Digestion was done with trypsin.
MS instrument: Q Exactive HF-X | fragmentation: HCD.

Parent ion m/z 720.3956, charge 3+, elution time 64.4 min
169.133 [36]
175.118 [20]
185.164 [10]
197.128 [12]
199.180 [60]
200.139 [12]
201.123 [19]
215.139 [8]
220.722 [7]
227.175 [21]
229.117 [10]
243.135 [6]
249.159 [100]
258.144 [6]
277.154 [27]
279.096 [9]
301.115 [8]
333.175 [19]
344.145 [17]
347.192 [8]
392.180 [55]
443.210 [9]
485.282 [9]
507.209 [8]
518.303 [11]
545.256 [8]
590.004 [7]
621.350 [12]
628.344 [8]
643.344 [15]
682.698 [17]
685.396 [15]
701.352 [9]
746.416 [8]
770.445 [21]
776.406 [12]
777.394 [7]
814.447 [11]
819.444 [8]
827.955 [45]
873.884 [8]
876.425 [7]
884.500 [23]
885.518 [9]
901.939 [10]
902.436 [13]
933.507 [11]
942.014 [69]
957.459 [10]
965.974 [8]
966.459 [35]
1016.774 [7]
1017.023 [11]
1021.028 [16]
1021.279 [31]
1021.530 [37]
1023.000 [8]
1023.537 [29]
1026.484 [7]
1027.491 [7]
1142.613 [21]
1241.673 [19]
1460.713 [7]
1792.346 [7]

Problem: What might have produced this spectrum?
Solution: LYDIDVAKVNTLIRPDGEK
ID confidence: very strong
Competing matches: none in contention

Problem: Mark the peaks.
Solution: int(TL-H2O) = 197.128 | int(LI-CO) = 199.180 | int(AK) = 200.139 | int(DI-CO) = 201.123 | int(TL) = 215.139 | int(LI) = 227.175 | int(DI) = 229.117 | a2 = 249.159 | y2-H2O = 258.144 | b2 = 277.154 | int(YD) = 279.096 | y3 = 333.175 | int(DID) = 344.145 | b3 = 392.180 | int(DIDV) = 443.210 | int(YDID) = 507.209 | y5 = 545.256 | y16^3 = 590.004 | y11^2 = 621.350 | y17^3 = 628.344 | y18^3 = 682.698 | y12^2 = 685.396 | y6 = 701.352 | y14^2 = 770.445 | y7 = 814.447 | y15-NH3^2 = 819.444 | y15^2 = 827.955 | y16^2 = 884.500 | b17-H2O^2 = 933.507 | y17^2 = 942.014 | y18^2 = 1023.537 | y10 = 1142.613 | y11 = 1241.673